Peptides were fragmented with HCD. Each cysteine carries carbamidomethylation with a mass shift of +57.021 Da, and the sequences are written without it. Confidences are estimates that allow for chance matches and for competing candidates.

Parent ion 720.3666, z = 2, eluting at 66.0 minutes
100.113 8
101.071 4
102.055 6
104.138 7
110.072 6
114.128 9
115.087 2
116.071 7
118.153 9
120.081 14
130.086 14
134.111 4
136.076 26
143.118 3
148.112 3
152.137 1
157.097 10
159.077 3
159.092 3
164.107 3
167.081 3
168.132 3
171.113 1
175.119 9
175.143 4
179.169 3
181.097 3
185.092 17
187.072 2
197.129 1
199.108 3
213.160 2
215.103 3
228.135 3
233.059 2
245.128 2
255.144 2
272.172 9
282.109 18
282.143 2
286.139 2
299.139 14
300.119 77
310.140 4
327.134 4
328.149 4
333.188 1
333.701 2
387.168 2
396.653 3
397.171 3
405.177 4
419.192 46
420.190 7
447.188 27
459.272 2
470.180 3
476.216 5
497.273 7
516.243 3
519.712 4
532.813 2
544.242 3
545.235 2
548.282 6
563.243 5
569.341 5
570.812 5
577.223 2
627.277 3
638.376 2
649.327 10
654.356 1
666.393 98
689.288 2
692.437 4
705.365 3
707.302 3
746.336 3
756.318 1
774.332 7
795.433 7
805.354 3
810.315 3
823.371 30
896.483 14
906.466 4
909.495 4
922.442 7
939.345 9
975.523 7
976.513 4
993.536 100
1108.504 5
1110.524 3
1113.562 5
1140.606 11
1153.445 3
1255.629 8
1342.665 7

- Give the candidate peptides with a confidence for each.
  - PSDFPTEPPSLPR | very high

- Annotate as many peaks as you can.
  102.055 is Imm-E, 120.081 is Imm-F, 157.097 is a2, 167.081 is b2-H2O, 171.113 is int. PT-CO, 175.119 is y1, 181.097 is int. PT-H2O, 185.092 is b2, 199.108 is int. PT, 245.128 is int. FP, 255.144 is y2-NH3, 272.172 is y2, 282.109 is b3-H2O, 282.143 is int. PPS, 300.119 is b3, 310.140 is int. PTE-H2O, 328.149 is int. PTE, 333.701 is y6^2, 419.192 is a4, 447.188 is b4, 497.273 is y9^2, 516.243 is a5, 544.242 is b5, 569.341 is y5, 570.812 is y10^2, 627.277 is b6-H2O, 666.393 is y6, 746.336 is a7, 756.318 is b7-H2O, 774.332 is b7, 795.433 is y7, 896.483 is y8, 975.523 is y9-H2O, 976.513 is y9-NH3, 993.536 is y9, 1140.606 is y10, 1255.629 is y11, 1342.665 is y12

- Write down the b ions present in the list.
  b2, b3, b4, b5 and b7.

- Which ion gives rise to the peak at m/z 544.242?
  m/z 544.242 is assigned as b5, that is, the first 5 residues (PSDFP), charge 1+.